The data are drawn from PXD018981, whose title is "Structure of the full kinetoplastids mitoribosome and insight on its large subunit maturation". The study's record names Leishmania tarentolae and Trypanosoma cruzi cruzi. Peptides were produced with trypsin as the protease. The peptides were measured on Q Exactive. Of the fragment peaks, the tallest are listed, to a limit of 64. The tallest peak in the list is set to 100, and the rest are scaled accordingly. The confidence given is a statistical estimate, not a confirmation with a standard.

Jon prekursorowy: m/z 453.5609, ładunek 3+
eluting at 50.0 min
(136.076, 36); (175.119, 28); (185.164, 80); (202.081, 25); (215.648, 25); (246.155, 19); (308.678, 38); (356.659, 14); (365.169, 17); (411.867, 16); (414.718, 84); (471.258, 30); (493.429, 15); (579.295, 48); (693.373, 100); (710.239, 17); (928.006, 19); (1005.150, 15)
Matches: {"SNSEIPDADVRR": "very high"}
Modified residues: none
Molecular formula: C54H91N19O22
Calculated mass: 1357.6586 Da
Precursor error: +1.7 ppm
Order taken from the database: S1-N2, S3-E4, P6-D7, A8-D9, V10-R11
Ion assignments: [(175.119, "y1"), (215.648, "y3^2+"), (308.678, "y5^2+"), (414.718, "y7^2+"), (471.258, "y8^2+"), (579.295, "y10^2+"), (202.081, "b2")]